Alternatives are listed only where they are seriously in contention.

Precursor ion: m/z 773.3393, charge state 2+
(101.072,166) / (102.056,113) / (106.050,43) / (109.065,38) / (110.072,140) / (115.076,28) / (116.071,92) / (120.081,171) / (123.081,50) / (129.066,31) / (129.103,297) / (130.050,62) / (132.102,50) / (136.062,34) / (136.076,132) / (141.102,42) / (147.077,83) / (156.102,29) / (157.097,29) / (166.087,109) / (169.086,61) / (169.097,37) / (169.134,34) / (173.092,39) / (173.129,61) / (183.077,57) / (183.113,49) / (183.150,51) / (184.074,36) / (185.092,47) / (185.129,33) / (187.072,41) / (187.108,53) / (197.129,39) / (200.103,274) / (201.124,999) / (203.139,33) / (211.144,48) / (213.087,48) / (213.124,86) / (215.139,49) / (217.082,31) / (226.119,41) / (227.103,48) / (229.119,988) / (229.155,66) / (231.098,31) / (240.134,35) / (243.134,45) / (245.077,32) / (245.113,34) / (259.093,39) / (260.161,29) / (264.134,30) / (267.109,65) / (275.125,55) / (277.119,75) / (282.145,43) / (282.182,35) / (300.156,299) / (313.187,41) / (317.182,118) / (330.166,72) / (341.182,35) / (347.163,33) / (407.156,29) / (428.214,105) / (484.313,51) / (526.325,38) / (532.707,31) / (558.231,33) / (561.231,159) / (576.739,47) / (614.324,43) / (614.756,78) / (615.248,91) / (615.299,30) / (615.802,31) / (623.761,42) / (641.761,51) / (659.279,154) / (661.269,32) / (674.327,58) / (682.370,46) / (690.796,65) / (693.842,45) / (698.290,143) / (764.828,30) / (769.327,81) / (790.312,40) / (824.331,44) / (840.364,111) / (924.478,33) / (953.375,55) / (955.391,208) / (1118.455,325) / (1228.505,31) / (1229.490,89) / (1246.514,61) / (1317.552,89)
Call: DLAQYDAAHHEEF (0.99)
Modifications: none; Elemental formula: C68H92N18O24; Monoisotopic mass: 1544.6532 Da; Error: +7.0 ppm; Bonds covered: 9 of 12; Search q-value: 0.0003; From protein: Nucleobindin-1 (Nucb1, Q02819); Location: 163-175; Residues whose order the peaks leave open: D1-L2, H10-E12
Interpreted peaks:
m/z 101.072: immonium Q
m/z 102.056: immonium E
m/z 110.072: immonium H
m/z 120.081: immonium F
m/z 136.076: immonium Y
m/z 166.087: y1
m/z 185.129: int. LA
m/z 187.072: int. DA
m/z 200.103: int. AQ
m/z 201.124: a2
m/z 229.119: b2
m/z 231.098: int. EE-CO
m/z 259.093: int. EE
m/z 267.109: int. HE
m/z 275.125: int. HH
m/z 277.119: y2-H2O
m/z 282.145: b3-H2O
m/z 300.156: b3
m/z 313.187: int. LAQ
m/z 407.156: int. QYD
m/z 428.214: b4
m/z 561.231: y4
m/z 614.756: y10-H2O++
m/z 615.248: y10-NH3++
m/z 623.761: y10++
m/z 659.279: y11++
m/z 690.796: b12++
m/z 698.290: y5
m/z 764.828: parent-NH3++
m/z 769.327: y6
m/z 840.364: y7
m/z 955.391: y8
m/z 1118.455: y9
m/z 1228.505: y10-H2O
m/z 1229.490: y10-NH3
m/z 1246.514: y10
m/z 1317.552: y11

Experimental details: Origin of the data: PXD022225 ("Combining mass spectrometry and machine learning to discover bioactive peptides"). This one is from Mus musculus. Digestion: none; peptides measured without protease treatment. Peptide fragmentation: HCD.